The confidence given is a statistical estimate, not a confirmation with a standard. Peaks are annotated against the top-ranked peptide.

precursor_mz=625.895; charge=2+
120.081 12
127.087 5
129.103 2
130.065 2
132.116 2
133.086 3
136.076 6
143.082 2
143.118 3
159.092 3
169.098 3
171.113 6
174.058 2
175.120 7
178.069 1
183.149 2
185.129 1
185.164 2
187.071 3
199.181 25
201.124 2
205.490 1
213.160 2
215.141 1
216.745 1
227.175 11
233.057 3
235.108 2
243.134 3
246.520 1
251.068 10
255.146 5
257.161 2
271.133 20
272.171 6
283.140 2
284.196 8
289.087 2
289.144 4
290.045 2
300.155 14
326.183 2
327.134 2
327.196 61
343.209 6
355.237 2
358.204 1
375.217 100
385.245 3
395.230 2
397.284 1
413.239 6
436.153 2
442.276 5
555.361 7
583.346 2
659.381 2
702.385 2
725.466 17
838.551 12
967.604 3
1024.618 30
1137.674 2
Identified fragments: y1 +R (175.120); y2 +P (272.171); y3 +A (343.209); y4 +V (442.276); y5 +L (555.361); y7 +VA (725.466); y8 +L (838.551); y10 +GE (1024.618); b2 +LL (227.175); b3 +G (284.196); b4 +E (413.239); y2-NH3 (255.146); y3-NH3 (326.183); b4-H2O (395.230); a2 (199.181); a4 (385.245); int LGE (300.155); int ALVA (355.237)
Assignment: LLGELVALVAPR (0.99)
Mods: none; Elemental formula: C58H103N15O15; Theoretical neutral mass: 1249.7758 Da; Matched intensity: 36%; Bond coverage: 9 of 11; Protein: TATA-binding protein interacting (TIP20) domain-containing protein (PTSG_04101, F2U6L2); Residues: 693-704; Observed mass: 1249.775 Da; Residues the ladder does not order: V6-A7

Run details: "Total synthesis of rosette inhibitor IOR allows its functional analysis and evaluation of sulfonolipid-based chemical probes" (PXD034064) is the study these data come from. The protease used was trypsin.